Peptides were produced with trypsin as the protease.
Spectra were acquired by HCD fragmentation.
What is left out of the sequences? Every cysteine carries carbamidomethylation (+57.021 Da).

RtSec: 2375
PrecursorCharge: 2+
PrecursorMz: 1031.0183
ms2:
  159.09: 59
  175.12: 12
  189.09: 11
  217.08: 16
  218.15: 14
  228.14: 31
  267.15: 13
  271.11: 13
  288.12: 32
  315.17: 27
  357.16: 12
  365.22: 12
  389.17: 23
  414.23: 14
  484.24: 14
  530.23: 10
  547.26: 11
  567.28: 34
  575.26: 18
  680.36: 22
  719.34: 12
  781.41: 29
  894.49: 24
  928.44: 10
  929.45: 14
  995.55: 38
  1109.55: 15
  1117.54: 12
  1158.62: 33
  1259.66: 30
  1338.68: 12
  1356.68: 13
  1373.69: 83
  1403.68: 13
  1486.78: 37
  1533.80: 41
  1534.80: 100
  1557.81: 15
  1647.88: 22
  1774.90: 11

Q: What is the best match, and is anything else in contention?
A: WTSEAINTYTLTLSDFAK [almost certain, 99%]

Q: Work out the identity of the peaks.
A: 1373.69 y12 | 159.09 imm. W | 995.55 y9 | 1486.78 y13 | 567.28 y5 | 1158.62 y10 | 288.12 SEA internal | 228.14 IN internal | 1259.66 y11 | 781.41 y7 | 894.49 y8 | 389.17 TSEA internal | 680.36 y6 | 217.08 SE internal | 1557.81 y14 | 929.45 y17-NH3++ | 218.15 y2 | 1356.68 y12-NH3 | 357.16 b3-H2O | 365.22 y3 | 189.09 TS internal

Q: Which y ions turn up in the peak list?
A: y2, y3, y5, y6, y7, y8, y9, y10, y11, y12, y13 and y14.

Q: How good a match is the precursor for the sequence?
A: Error +5.7 ppm vs. calculated m/z 1031.0124.

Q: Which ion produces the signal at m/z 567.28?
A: At m/z 567.28: y5, corresponding to the last 5 residues (SDFAK), charge 1+.